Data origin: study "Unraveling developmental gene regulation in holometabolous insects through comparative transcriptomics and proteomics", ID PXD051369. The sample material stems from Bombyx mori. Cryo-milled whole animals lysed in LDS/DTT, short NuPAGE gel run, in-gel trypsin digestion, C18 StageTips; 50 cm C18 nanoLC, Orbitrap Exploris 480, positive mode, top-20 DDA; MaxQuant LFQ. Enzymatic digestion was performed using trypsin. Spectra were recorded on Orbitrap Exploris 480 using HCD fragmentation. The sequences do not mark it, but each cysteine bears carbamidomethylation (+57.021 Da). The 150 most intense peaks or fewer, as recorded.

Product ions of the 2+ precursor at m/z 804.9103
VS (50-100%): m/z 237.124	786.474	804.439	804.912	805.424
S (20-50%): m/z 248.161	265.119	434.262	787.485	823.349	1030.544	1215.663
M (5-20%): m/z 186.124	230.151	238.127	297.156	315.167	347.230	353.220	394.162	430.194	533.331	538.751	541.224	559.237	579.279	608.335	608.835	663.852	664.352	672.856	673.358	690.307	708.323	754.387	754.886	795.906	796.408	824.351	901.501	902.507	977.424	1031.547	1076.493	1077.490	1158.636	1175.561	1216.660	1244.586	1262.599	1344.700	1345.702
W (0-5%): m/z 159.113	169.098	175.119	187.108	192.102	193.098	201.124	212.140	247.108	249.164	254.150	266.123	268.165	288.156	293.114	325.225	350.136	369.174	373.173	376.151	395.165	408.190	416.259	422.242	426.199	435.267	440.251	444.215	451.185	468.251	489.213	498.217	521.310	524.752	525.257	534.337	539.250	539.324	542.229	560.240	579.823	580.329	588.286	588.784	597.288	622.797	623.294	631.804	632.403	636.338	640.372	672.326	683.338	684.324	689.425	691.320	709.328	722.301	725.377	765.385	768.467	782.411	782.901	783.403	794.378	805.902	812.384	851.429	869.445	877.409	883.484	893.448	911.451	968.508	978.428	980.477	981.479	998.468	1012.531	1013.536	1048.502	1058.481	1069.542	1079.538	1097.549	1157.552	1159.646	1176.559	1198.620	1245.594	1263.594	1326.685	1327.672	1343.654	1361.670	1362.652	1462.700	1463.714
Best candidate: TYEGKEDPGVVSVTK (0.99)
Molecular formula: C70H113N17O26
Calculated mass: 1607.8043 Da
Bond coverage: 14 of 14
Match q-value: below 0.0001
From protein: Transaldolase (Q1HPK3)
Location: 204-218
Order not shown by the fragments: none
What each peak is: {"159.113": "int. VS-CO", "169.098": "int. VS-H2O", "186.124": "int. GK", "187.108": "int. VS", "201.124": "int. VT", "230.151": "y2-H2O", "237.124": "a2", "238.127": "a2 isotope", "247.108": "b2-H2O", "248.161": "y2", "249.164": "y2 isotope", "254.150": "int. PGV", "265.119": "b2", "266.123": "b2 isotope", "288.156": "int. SVT", "293.114": "int. YE", "297.156": "int. EGK-H2O", "315.167": "int. EGK", "347.230": "y3", "350.136": "int. YEG", "353.220": "int. PGVV", "373.173": "int. KED", "376.151": "b3-H2O", "394.162": "b3", "395.165": "b3 isotope", "430.194": "int. GKED", "434.262": "y4", "435.267": "y4 isotope", "440.251": "int. PGVVS", "451.185": "b4", "489.213": "b9++", "533.331": "y5", "534.337": "y5 isotope", "538.751": "b10++", "539.250": "b10++ isotope", "539.324": "int. PGVVSV", "579.279": "b5", "579.823": "y11++", "580.329": "y11++ isotope", "588.286": "b11++", "588.784": "b11++ isotope", "608.335": "y12++", "608.835": "y12++ isotope", "622.797": "b12-H2O++", "623.294": "b12-H2O++ isotope", "631.804": "b12++", "632.403": "y6", "663.852": "y13-H2O++", "664.352": "y13-H2O++ isotope", "672.326": "b13-H2O++", "672.856": "y13++", "673.358": "y13++ isotope", "689.425": "y7", "690.307": "b6-H2O", "708.323": "b6", "709.328": "b6 isotope", "754.387": "y14++", "754.886": "y14++ isotope", "768.467": "y8-H2O", "786.474": "y8", "795.906": "precursor-H2O++", "796.408": "precursor-H2O++ isotope", "804.912": "precursor++", "823.349": "b7", "824.351": "b7 isotope", "883.484": "y9-H2O", "901.501": "y9", "902.507": "y9 isotope", "977.424": "b9", "978.428": "b9 isotope", "1012.531": "y10-H2O", "1013.536": "y10-H2O isotope", "1030.544": "y10", "1031.547": "y10 isotope", "1048.502": "a10", "1058.481": "b10-H2O", "1076.493": "b10", "1077.490": "b10 isotope", "1157.552": "b11-H2O", "1158.636": "y11", "1159.646": "y11 isotope", "1175.561": "b11", "1176.559": "b11 isotope", "1215.663": "y12", "1216.660": "y12 isotope", "1244.586": "b12-H2O", "1245.594": "b12-H2O isotope", "1262.599": "b12", "1263.594": "b12 isotope", "1326.685": "y13-H2O", "1343.654": "b13-H2O", "1344.700": "y13", "1345.702": "y13 isotope", "1361.670": "b13", "1462.700": "b14", "1463.714": "b14 isotope"}